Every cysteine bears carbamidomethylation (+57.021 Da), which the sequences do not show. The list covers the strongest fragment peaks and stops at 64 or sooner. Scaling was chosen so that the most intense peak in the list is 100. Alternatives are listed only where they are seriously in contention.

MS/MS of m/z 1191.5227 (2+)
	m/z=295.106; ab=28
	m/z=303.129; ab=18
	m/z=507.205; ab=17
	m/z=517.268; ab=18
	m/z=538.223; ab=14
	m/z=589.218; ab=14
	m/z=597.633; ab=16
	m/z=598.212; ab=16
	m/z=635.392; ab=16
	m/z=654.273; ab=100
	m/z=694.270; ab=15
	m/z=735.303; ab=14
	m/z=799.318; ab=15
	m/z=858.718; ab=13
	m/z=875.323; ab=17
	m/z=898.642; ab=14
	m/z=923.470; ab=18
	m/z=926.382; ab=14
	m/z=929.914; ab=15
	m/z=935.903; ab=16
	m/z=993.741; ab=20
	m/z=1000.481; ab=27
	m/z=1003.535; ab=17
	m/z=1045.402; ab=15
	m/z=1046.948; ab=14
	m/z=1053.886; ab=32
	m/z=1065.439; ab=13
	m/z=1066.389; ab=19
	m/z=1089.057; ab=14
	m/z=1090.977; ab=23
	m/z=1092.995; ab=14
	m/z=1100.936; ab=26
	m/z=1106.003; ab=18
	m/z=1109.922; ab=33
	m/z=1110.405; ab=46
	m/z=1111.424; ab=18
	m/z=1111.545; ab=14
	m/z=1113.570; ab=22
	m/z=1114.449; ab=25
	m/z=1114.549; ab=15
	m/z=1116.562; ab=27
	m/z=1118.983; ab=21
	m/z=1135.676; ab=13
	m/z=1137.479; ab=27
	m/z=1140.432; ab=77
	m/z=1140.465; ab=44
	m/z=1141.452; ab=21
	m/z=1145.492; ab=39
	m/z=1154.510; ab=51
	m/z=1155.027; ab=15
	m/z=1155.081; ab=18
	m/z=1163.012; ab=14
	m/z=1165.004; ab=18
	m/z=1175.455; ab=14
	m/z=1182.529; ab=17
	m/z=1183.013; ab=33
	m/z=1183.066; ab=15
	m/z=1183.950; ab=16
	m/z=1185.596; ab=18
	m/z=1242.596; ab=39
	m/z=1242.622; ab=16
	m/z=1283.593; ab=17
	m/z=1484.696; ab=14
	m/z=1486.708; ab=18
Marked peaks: {"507.205": "y6", "654.273": "y7 +F", "1140.432": "y12", "1000.481": "b8", "1113.570": "b9 +L", "1242.596": "b10 +E", "1484.696": "b13 +GGQ", "1066.389": "y11-NH3", "929.914": "b16-NH3^2", "1145.492": "b21-NH3^2", "1182.529": "prec-H2O^2", "1183.013": "prec-NH3^2", "303.129": "internal-SSGA"}
First choice: EIETYHNLLEGGQEDFESSGAG, probability 0.65
Measured neutral mass: 2381.031 Da

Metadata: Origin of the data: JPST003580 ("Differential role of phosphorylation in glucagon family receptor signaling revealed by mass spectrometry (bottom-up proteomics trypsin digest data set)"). organism=Homo sapiens. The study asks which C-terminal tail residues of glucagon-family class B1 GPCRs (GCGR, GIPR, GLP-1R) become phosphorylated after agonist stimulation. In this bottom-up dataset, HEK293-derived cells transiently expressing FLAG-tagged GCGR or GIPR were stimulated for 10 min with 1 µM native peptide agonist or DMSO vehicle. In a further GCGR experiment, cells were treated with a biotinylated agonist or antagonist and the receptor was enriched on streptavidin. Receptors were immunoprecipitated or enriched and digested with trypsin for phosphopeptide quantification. Digestion was done with trypsin.